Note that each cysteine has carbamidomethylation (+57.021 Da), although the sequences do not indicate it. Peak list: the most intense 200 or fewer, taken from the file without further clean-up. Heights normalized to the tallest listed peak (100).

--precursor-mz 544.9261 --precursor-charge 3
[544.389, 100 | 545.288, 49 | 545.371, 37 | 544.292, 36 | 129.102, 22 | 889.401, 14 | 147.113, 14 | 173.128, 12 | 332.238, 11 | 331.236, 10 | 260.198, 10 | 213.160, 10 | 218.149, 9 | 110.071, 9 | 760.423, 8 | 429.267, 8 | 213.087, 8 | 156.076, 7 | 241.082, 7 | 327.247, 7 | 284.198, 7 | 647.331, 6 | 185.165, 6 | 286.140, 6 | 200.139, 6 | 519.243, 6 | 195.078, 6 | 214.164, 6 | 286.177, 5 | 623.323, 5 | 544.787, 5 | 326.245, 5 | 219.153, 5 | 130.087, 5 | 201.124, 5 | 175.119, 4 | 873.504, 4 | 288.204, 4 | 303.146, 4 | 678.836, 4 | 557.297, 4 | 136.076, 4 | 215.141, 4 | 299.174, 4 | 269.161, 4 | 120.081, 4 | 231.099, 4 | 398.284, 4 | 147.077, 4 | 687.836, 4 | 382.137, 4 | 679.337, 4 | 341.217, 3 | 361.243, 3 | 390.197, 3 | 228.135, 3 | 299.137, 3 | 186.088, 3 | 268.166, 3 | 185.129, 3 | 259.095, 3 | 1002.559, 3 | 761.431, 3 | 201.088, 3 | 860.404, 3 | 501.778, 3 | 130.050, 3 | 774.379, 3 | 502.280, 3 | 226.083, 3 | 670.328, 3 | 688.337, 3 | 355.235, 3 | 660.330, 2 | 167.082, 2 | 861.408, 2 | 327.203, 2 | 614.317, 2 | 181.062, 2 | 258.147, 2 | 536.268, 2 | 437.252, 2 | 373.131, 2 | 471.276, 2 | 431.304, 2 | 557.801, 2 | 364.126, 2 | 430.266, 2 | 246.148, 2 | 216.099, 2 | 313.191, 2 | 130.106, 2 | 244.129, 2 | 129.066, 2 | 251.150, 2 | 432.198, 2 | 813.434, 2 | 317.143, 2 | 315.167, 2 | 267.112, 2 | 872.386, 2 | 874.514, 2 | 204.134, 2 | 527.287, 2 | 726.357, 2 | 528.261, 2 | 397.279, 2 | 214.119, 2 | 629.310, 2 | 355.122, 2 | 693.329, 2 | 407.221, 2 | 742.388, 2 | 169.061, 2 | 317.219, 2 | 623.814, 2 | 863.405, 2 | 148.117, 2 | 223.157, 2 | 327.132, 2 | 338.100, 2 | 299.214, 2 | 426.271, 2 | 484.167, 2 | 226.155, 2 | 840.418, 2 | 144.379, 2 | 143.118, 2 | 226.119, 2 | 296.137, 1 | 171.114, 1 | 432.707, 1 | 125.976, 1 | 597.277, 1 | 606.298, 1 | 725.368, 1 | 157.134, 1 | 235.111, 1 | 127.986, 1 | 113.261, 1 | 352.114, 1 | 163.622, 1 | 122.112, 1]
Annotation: 147.113 is y1 +K, 390.197 is y3 +NE, 519.243 is y4 +E, 647.331 is y5 +K, 760.423 is y6 +L, 873.504 is y7 +I, 437.252 is y7++, 1002.559 is y8 +E, 501.778 is y8++, 623.323 is y10++ +NE, 687.836 is y11++ +E, 259.095 is b2 +EE, 129.102 is y1-H2O, 130.087 is y1-NH3, 258.147 is y2-H2O, 315.167 is y5-H2O++, 557.297 is y9-H2O++, 614.317 is y10-H2O++, 678.836 is y11-H2O++, 241.082 is b2-H2O, 484.167 is b4-H2O, 231.099 is a2, 130.106 is y1-H2O M+1, 148.117 is y1 M+1, 502.280 is y8++ M+1, 557.801 is y9-H2O++ M+1, 679.337 is y11-H2O++ M+1, 688.337 is y11++ M+1, 761.431 is y6 M+1, 874.514 is y7 M+1
Leading candidate: EEENEEILKENEK, probability 0.99
Modified residues: none
Chemical formula: C67H109N17O30
Monoisotopic mass: 1631.7526 Da
Mass error: +2.4 ppm
Protein: Uncharacterized protein si:ch211-14a17.10 isoform X1 (si:ch211-14a17.10, A0AC58HQF3)
Species: Danio rerio

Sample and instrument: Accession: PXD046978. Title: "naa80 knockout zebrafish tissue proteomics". The origin of the sample is Danio rerio. Experimental condition: material: gut; genotype: wild type. The proteins underwent trypsin digestion. MS instrument: Orbitrap Exploris 480 | fragmentation: HCD.